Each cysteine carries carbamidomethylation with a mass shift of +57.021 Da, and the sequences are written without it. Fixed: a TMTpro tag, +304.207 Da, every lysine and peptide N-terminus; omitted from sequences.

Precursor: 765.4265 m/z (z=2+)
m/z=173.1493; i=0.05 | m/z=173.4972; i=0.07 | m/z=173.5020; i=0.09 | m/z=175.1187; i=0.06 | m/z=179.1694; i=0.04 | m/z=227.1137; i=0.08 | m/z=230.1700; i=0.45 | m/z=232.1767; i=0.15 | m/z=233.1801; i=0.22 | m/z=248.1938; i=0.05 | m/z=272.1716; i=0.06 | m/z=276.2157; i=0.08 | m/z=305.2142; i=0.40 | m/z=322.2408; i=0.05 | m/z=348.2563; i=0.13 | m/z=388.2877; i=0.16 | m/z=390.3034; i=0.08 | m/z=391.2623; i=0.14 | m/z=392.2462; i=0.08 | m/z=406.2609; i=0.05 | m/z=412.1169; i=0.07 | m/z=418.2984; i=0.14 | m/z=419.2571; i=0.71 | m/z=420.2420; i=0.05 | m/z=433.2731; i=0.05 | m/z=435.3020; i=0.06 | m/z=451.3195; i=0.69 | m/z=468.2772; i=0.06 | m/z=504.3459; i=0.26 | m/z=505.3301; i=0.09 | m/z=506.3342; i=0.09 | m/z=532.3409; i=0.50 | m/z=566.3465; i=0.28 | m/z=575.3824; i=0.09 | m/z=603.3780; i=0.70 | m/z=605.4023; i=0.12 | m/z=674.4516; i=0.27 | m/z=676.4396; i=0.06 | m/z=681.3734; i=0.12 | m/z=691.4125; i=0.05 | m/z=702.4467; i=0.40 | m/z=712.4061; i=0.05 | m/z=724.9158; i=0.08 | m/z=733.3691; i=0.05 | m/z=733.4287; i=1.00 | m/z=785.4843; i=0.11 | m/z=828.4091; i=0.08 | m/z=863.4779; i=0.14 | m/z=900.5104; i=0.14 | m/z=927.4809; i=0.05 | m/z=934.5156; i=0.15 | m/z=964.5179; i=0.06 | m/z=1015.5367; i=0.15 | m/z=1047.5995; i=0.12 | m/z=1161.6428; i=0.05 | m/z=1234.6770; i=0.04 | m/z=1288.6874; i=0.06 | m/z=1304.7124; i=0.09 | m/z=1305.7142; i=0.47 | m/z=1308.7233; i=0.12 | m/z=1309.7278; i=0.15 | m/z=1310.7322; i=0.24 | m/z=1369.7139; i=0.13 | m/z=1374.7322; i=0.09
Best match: NLAVM(ox)DDK (99%)
Mods: oxidation on M5
Molecular formula: C53[13C]14H114N12[15N]4O21S
Theoretical neutral mass: 1528.8416 Da
Bond coverage: 7 of 7
Stretches of unproven order: none
Fragment ions:
m/z=173.1493; i=0.05; annotation=? | m/z=173.4972; i=0.07; annotation=? | m/z=173.5020; i=0.09; annotation=? | m/z=175.1187; i=0.06; annotation=? | m/z=179.1694; i=0.04; annotation=? | m/z=227.1137; i=0.08; annotation=? | m/z=230.1700; i=0.45; annotation=? | m/z=232.1767; i=0.15; annotation=? | m/z=233.1801; i=0.22; annotation=? | m/z=248.1938; i=0.05; annotation=? | m/z=272.1716; i=0.06; annotation=? | m/z=276.2157; i=0.08; annotation=? | m/z=305.2142; i=0.40; annotation=tag ion | m/z=322.2408; i=0.05; annotation=? | m/z=348.2563; i=0.13; annotation=? | m/z=388.2877; i=0.16; annotation=? | m/z=390.3034; i=0.08; annotation=? | m/z=391.2623; i=0.14; annotation=a1 | m/z=392.2462; i=0.08; annotation=? | m/z=406.2609; i=0.05; annotation=? | m/z=412.1169; i=0.07; annotation=? | m/z=418.2984; i=0.14; annotation=? | m/z=419.2571; i=0.71; annotation=b1 | m/z=420.2420; i=0.05; annotation=? | m/z=433.2731; i=0.05; annotation=? | m/z=435.3020; i=0.06; annotation=? | m/z=451.3195; i=0.69; annotation=y1 | m/z=468.2772; i=0.06; annotation=? | m/z=504.3459; i=0.26; annotation=a2 | m/z=505.3301; i=0.09; annotation=? | m/z=506.3342; i=0.09; annotation=? | m/z=532.3409; i=0.50; annotation=b2 | m/z=566.3465; i=0.28; annotation=y2 | m/z=575.3824; i=0.09; annotation=a3 | m/z=603.3780; i=0.70; annotation=b3 | m/z=605.4023; i=0.12; annotation=? | m/z=674.4516; i=0.27; annotation=a4 | m/z=676.4396; i=0.06; annotation=? | m/z=681.3734; i=0.12; annotation=y3 | m/z=691.4125; i=0.05; annotation=? | m/z=702.4467; i=0.40; annotation=b4 | m/z=712.4061; i=0.05; annotation=? | m/z=724.9158; i=0.08; annotation=? | m/z=733.3691; i=0.05; annotation=? | m/z=733.4287; i=1.00; annotation=prec-CH4SO^2 | m/z=785.4843; i=0.11; annotation=b5-CH4SO | m/z=828.4091; i=0.08; annotation=y4 | m/z=863.4779; i=0.14; annotation=y5-CH4SO | m/z=900.5104; i=0.14; annotation=b6-CH4SO | m/z=927.4809; i=0.05; annotation=y5 | m/z=934.5156; i=0.15; annotation=y6-CH4SO | m/z=964.5179; i=0.06; annotation=b6 | m/z=1015.5367; i=0.15; annotation=b7-CH4SO | m/z=1047.5995; i=0.12; annotation=y7-CH4SO | m/z=1161.6428; i=0.05; annotation=? | m/z=1234.6770; i=0.04; annotation=? | m/z=1288.6874; i=0.06; annotation=? | m/z=1304.7124; i=0.09; annotation=? | m/z=1305.7142; i=0.47; annotation=? | m/z=1308.7233; i=0.12; annotation=? | m/z=1309.7278; i=0.15; annotation=? | m/z=1310.7322; i=0.24; annotation=? | m/z=1369.7139; i=0.13; annotation=? | m/z=1374.7322; i=0.09; annotation=?

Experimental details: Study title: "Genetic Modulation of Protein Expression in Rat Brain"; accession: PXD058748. The analysed material came from Rattus norvegicus. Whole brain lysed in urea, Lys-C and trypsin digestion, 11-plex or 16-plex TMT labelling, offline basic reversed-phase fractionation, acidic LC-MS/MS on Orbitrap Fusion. Recorded for this sample: material: whole brain. Proteolysis was carried out with trypsin. Instrument: Orbitrap Fusion, HCD.